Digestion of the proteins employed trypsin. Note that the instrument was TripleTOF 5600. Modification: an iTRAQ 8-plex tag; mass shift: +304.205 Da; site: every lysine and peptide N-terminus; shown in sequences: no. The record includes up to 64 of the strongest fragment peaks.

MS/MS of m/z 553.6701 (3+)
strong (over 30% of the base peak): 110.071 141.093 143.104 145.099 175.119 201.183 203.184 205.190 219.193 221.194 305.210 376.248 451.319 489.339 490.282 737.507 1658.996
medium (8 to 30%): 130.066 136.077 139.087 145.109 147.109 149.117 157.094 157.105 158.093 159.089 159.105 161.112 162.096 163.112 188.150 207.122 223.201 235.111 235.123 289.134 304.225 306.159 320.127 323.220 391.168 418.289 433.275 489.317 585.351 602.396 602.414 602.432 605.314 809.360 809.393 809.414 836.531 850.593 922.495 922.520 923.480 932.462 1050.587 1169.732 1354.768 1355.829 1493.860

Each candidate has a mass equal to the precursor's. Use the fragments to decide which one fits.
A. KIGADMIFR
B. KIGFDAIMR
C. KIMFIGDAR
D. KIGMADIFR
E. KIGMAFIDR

B: KIGFDAIMR. In terms of matched b and y ions, the counts are 5 for A, 10 for B, 5 for C, 5 for D and 5 for E.

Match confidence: 90%
Labelled peaks: 158.093 y(1)-NH3; 175.119 y(1); 289.134 y(2)-NH3; 305.210 cleaved tag; 306.159 y(2); 490.282 y(4); 585.351 b(5)²⁺; 605.314 y(5); 737.507 b(1); 809.393 y(7); 850.593 b(2); 922.495 y(8); 1169.732 b(5)